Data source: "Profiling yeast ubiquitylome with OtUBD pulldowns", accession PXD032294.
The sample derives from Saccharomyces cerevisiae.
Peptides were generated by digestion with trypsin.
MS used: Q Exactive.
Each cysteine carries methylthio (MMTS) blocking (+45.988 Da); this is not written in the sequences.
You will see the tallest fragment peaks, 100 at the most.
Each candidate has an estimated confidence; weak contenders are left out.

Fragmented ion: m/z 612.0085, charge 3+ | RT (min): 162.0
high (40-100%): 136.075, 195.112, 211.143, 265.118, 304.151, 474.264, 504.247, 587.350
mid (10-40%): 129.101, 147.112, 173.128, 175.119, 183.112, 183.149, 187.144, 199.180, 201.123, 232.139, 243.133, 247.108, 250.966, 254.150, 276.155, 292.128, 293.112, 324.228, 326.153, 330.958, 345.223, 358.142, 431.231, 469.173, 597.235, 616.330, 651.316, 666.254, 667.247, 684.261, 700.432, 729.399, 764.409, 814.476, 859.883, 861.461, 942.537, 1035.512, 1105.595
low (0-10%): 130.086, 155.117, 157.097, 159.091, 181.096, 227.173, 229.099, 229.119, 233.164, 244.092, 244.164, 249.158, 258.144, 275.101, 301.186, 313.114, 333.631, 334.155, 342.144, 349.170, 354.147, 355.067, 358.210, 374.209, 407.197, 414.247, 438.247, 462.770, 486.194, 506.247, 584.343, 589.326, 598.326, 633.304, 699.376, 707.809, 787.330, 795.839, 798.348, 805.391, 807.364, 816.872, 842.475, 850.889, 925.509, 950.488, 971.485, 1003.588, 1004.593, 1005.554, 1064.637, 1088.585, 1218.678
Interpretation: EYIPLIYQNLLEIGR (secure)
Modified residues: none; Chemical formula: C86H136N20O24; Calculated mass: 1833.0036 Da; Error: +0.0 ppm; Explained intensity: 30%; From protein: Guanine nucleotide-binding protein alpha-2 subunit (GPA2, P10823); Location: 158-172; Species: Saccharomyces cerevisiae; Neutral mass: 1833.004 Da; Order not shown by the fragments: E1-Y2, I3-L5
Peak annotations: 136.075 [imm. Y], 175.119 [y1], 232.139 [y2], 265.118 [a2], 275.101 [b2-H2O], 293.112 [b2], 324.228 [int(IPL)], 345.223 [y3], 374.209 [int(YIP)], 462.770 [y8-H2O 2+], 474.264 [y4], 587.350 [y5], 598.326 [b5-H2O], 616.330 [b5], 700.432 [y6], 814.476 [y7], 925.509 [y8-NH3], 942.537 [y8], 1105.595 [y9], 1218.678 [y10]